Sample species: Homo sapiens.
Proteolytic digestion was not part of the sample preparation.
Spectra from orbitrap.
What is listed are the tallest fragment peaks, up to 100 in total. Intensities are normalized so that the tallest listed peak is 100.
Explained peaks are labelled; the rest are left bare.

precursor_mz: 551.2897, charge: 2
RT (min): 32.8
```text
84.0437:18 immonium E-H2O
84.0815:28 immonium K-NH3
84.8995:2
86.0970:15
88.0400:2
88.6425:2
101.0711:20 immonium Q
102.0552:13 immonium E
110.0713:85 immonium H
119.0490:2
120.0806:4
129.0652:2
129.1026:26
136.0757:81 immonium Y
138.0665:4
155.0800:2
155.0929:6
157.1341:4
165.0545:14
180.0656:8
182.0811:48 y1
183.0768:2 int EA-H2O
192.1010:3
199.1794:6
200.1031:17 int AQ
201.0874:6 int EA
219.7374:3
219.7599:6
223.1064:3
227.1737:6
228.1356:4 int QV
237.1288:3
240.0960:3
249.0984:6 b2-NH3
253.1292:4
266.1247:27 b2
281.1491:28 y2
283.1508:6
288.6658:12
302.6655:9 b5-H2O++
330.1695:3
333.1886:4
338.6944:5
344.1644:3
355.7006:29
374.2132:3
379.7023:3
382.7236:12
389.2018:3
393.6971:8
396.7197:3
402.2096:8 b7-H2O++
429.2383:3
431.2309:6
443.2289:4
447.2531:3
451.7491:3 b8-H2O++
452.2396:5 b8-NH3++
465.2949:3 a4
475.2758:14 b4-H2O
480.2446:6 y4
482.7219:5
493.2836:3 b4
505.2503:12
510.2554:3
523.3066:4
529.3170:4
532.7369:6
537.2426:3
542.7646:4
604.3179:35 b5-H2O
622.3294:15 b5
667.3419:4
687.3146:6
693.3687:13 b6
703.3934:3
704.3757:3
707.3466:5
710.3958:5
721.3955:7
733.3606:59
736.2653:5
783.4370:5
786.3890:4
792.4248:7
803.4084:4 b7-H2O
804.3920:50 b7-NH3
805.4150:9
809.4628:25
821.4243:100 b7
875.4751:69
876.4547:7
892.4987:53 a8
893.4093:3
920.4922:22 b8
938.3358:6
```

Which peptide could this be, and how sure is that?
HQKVEAQVY
Estimated confidence: very strong

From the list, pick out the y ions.
y1, y2 and y4.